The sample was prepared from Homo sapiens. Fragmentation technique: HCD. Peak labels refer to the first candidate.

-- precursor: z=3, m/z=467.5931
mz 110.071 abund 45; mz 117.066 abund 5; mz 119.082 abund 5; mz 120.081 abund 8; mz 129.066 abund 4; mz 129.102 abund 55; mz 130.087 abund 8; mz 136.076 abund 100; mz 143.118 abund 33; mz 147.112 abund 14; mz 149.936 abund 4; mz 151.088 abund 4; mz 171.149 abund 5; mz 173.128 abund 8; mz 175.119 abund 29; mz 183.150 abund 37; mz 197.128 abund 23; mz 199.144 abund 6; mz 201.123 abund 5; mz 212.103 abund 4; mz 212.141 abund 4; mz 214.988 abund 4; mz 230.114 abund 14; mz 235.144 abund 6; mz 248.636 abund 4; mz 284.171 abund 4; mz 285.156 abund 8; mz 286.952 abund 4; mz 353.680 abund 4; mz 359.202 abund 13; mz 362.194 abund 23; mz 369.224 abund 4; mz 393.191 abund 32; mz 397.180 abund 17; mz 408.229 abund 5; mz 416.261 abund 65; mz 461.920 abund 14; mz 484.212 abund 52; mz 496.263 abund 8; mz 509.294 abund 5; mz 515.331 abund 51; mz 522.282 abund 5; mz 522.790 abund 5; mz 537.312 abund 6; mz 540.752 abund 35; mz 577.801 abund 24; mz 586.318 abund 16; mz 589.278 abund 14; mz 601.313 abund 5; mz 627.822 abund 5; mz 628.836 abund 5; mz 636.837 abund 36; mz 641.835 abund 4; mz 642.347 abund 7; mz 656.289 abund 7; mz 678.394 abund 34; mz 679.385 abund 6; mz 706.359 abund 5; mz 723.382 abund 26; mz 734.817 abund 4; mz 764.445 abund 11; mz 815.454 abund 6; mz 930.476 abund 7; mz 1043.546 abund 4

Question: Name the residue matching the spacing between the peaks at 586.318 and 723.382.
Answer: Between the peaks lies a gap of 137.064, matching histidine (H), for which the residue mass is 137.059.

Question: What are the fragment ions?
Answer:
y1: 175.12
y4: 416.26
y5: 515.33
y6: 678.39
y7: 815.45
y7^2+: 408.23
y8: 930.48
y9: 1043.55
y9^2+: 522.28
y11^2+: 636.84
b5: 586.32
b6: 723.38
b6^2+: 362.19
y10-NH3^2+: 577.80
y11-H2O^2+: 627.82
b2-H2O: 212.14
b6-NH3: 706.36
b6-NH3^2+: 353.68
parent-NH3^3+: 461.92
int TQ-H2O: 212.10
int TQ: 230.11
immonium H: 110.07
immonium Y: 136.08

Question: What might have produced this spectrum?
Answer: KTQIDHYVGIAR
Reliability: very high, 99%